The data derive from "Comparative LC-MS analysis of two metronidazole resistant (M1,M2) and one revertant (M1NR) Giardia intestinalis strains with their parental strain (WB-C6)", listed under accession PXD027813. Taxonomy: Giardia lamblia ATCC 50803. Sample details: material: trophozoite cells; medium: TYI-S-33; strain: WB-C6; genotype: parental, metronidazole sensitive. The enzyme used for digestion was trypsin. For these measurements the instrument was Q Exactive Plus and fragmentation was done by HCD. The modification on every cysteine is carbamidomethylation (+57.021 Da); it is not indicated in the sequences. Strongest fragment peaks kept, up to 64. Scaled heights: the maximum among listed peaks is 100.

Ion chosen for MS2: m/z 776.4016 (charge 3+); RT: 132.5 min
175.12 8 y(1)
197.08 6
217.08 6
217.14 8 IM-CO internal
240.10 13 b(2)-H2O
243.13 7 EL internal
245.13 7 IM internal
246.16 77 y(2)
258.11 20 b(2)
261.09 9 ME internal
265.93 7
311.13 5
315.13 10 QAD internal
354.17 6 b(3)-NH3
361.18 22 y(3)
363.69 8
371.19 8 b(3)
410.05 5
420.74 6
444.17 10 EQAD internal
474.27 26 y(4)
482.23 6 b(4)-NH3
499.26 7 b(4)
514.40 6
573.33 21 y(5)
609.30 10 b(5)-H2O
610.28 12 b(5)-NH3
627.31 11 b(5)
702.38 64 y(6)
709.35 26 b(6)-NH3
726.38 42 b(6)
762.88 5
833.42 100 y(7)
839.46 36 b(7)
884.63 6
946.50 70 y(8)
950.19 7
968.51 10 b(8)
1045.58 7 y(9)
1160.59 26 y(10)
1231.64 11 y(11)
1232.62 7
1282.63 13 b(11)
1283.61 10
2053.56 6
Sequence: QELQQVIEQADVIMEVIDAR, 99%
Modified residues: none
Molecular formula: C99H167N27O35S
Monoisotopic mass: 2326.1839 Da
Precursor mass error: -0.4 ppm
Explained intensity: 89%
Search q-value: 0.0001
Protein match: Nucleolar GTPase (GL50803_0016498, A8BA45)
Observed mass: 2326.183 Da